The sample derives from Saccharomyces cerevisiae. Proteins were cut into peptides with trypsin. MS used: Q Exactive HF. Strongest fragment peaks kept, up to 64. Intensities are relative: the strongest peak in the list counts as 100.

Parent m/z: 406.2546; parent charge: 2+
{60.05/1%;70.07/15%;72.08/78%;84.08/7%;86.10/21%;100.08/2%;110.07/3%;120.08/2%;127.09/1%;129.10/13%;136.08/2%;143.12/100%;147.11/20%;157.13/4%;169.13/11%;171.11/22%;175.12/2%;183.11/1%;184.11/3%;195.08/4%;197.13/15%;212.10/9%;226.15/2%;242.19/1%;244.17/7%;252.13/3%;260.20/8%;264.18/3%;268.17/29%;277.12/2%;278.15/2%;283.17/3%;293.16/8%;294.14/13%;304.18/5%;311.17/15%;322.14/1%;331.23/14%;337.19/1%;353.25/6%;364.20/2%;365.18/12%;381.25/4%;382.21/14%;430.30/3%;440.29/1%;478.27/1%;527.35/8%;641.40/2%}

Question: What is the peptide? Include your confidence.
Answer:
#1 AVNPVAIK [0.99]

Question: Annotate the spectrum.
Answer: 70.07 [imm(P)] | 72.08 [imm(V)] | 84.08 [imm(K-17)] | 86.10 [imm(L/I)] | 129.10 [y1-18] | 143.12 [a2] | 147.11 [y1] | 169.13 [int PV-28] | 171.11 [b2] | 184.11 [int NP-28] | 197.13 [int PV] | 212.10 [int NP] | 242.19 [y2-18] | 260.20 [y2] | 264.18 [y5^2+] | 268.17 [int PVA] | 311.17 [int VNP] | 331.23 [y3] | 364.20 [b4-18] | 365.18 [b4-17] | 381.25 [int PVAI] | 382.21 [b4] | 430.30 [y4] | 527.35 [y5] | 641.40 [y6]